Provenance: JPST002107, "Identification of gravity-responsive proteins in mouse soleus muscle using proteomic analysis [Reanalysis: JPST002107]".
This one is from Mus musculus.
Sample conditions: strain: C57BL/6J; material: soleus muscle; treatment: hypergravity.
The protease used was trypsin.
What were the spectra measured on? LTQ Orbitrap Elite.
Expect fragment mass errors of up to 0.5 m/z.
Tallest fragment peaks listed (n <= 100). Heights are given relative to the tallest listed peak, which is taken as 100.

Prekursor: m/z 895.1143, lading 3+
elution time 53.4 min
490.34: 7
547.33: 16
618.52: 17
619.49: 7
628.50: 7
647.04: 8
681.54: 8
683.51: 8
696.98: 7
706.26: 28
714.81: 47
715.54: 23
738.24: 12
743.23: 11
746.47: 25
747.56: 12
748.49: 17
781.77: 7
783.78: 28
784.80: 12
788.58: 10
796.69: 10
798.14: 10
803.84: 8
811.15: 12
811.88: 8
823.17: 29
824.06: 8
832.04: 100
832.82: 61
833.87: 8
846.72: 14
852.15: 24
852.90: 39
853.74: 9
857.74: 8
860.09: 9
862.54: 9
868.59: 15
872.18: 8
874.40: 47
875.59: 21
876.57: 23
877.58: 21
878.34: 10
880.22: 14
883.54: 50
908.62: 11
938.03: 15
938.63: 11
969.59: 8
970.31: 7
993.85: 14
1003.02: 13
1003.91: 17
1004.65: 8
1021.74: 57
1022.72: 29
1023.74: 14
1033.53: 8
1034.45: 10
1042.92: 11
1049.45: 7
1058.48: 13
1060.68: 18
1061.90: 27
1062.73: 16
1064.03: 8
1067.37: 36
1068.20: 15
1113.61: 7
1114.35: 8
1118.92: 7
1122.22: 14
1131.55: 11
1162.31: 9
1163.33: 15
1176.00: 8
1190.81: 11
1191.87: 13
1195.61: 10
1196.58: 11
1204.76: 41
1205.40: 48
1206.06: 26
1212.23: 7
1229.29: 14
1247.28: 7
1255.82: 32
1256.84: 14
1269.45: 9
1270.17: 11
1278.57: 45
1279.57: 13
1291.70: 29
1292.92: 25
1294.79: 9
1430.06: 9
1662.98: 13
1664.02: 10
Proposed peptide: KFFQEEVIPHHTEWEKAGEVSR - confident
Theoretical neutral mass: 2682.3190 Da | Share of listed intensity explained: 41% | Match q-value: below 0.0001 | Protein: Long-chain specific acyl-CoA dehydrogenase, mitochondrial (Acadl, P51174)
Ions assigned: 832.04 [y_14^2+] | 1021.74 [b_8] | 714.81 [y_12^2+] | 1278.57 [y_21^2+] | 1204.76 [y_20^2+] | 852.90 [y_21^3+] | 1067.37 [y_18^2+] | 1255.82 [b_10] | 1022.72 [b_8 13C] | 1291.70 [y_11] | 783.78 [y_13^2+] | 746.47 [y_7] | 618.52 [y_6] | 547.33 [y_5] | 938.03 [y_16^2+] | 1256.84 [b_10 13C] | 1662.98 [y_14] | 908.62 [b_7] | 1131.55 [y_19^2+] | 1190.81 [y_10] | 1664.02 [y_14 13C] | 1162.31 [b_19^2+] | 969.59 [b_15^2+] | 857.74 [y_8-H2O] | 1004.65 [b_8-NH3] | 1033.53 [b_16^2+] | 811.88 [b_13^2+] | 628.50 [b_10^2+] | 696.98 [b_11^2+] | 490.34 [y_4] | 619.49 [y_6 13C] | 1118.92 [b_9]